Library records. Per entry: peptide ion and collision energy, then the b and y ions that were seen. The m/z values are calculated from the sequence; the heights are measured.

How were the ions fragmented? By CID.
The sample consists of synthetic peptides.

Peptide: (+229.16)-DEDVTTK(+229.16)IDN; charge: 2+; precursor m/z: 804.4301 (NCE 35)
345.197 : 4 [b1]
474.240 : 3 [b2]
589.267 : 24 [b3]
624.348 : 12 [b7 2+]
680.890 : 12 [b8 2+]
688.335 : 4 [b4]
718.430 : 2 [y4]
738.403 : 100 [b9 2+]
789.383 : 3 [b5]
819.477 : 2 [y5]
920.525 : 3 [y6]
1019.593 : 11 [y7]
1134.620 : 3 [y8]
1247.688 : 1 [b7]
1263.663 : 3 [y9]

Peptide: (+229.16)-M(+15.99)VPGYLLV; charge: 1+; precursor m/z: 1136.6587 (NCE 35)
377.206 : 12 [b1]
476.274 : 38 [b2]
630.348 : 5 [b4]
661.392 : 31 [y6]
760.460 : 11 [y7]
793.412 : 36 [b5]
906.496 : 67 [b6]
1019.580 : 100 [b7]

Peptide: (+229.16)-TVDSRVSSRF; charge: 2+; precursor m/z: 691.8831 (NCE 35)
331.218 : 2 [b1]
419.730 : 7 [y7 2+]
430.286 : 2 [b2]
496.251 : 2 [y4]
531.293 : 3 [b8 2+]
545.313 : 100 [b3]
595.320 : 5 [y5]
609.344 : 55 [b9 2+]
632.345 : 3 [b4]
788.446 : 2 [b5]
838.453 : 26 [y7]
887.515 : 1 [b6]
953.480 : 1 [y8]

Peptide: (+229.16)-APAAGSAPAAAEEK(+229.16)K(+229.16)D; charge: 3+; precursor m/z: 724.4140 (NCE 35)
301.207 : 13 [b1]
424.784 : 5 [y3 2+]
469.297 : 3 [b3]
489.305 : 6 [y4 2+]
491.303 : 3 [y2]
540.334 : 4 [b4]
553.827 : 3 [y5 2+]
589.345 : 5 [y6 2+]
597.356 : 2 [b5]
624.864 : 7 [y7 2+]
660.382 : 4 [y8 2+]
684.388 : 6 [b6]
708.909 : 22 [y9 2+]
744.427 : 6 [y10 2+]
755.425 : 8 [b7]
787.943 : 5 [y11 2+]
816.454 : 12 [y12 2+]
840.970 : 6 [b14 2+]
848.561 : 4 [y3]
852.478 : 13 [b8]
887.491 : 3 [y14 2+]
923.515 : 2 [b9]
936.017 : 100 [y15 2+]
977.603 : 4 [y4]
994.552 : 1 [b10]
1106.646 : 2 [y5]
1177.683 : 3 [y6]
1194.632 : 2 [b12]
1248.720 : 1 [y7]
1323.674 : 1 [b13]
1416.810 : 7 [y9]

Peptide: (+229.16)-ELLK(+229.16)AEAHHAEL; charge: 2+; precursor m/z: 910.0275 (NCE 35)
359.213 : 4 [b1]
469.241 : 10 [y4]
472.297 : 3 [b2]
571.863 : 5 [b6 2+]
585.381 : 4 [b3]
606.299 : 6 [y5]
607.381 : 7 [b7 2+]
617.841 : 1 [y9 2+]
674.383 : 1 [y10 2+]
675.911 : 33 [b8 2+]
677.337 : 12 [y6]
730.925 : 30 [y11 2+]
744.440 : 71 [b9 2+]
779.959 : 71 [b10 2+]
806.379 : 3 [y7]
844.480 : 100 [b11 2+]
877.416 : 11 [y8]
942.639 : 7 [b4]
1013.676 : 5 [b5]
1142.719 : 20 [b6]
1213.756 : 13 [b7]
1234.674 : 4 [y9]
1347.758 : 2 [y10]
1350.815 : 19 [b8]
1460.842 : 2 [y11]